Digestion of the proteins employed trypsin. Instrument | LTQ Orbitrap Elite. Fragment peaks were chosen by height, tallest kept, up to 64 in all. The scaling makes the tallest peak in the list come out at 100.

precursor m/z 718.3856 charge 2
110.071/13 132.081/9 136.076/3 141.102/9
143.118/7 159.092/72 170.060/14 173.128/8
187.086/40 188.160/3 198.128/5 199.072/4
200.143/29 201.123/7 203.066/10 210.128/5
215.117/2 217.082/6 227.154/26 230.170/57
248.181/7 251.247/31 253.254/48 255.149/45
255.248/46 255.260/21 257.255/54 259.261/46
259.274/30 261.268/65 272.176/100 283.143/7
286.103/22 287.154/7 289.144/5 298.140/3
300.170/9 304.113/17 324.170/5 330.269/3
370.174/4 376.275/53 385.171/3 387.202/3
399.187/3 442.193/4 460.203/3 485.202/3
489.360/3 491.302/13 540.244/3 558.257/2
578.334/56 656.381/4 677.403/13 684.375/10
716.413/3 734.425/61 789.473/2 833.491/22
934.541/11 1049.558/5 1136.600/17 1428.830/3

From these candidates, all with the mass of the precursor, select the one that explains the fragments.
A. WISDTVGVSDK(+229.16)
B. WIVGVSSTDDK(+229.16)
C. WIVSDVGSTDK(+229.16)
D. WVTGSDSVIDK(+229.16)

Answer: A

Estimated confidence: near certain
What each peak is:
imm. W	159.092
cleaved tag	230.170
a2	272.176
internal SDT-H2O	286.103
b2	300.170
internal SDT	304.113
y1	376.275
b3	387.202
y2	491.302
y3	578.334
y4	677.403
y5-H2O	716.413
y5	734.425
y6	833.491
y7	934.541
y8	1049.558
y9	1136.600